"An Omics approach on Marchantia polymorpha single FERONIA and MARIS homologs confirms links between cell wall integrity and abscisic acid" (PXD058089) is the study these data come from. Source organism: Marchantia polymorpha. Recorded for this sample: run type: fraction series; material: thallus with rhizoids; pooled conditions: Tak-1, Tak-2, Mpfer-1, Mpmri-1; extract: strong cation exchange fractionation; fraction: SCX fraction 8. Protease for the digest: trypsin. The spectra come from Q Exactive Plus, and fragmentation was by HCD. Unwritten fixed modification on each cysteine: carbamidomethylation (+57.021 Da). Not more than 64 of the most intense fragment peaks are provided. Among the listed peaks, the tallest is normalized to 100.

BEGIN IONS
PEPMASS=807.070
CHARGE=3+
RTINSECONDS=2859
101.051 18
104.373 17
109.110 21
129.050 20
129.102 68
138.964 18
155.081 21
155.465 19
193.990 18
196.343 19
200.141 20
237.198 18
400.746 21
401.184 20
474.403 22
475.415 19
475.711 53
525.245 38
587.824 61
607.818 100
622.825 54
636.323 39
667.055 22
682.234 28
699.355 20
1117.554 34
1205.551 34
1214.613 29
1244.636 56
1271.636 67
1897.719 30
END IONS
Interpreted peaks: y9 1117.554; y10 1214.613; y10++ 607.818; y11 1271.636; y11++ 636.323; b8++ 475.711; b9++ 525.245; b11 1205.551
Suggested sequence: M[Oxidation]PPHSQQQVVGPPYGQQQQLR
ID confidence: strong
Formula: C104H163N33O32S
Calculated mass: 2418.1863 Da
Share of listed intensity explained: 38%
Bonds covered: 5 of 20
Species: Marchantia polymorpha
Measured neutral mass: 2418.188 Da
Residues the ladder does not order: M1-Q8, P13-R21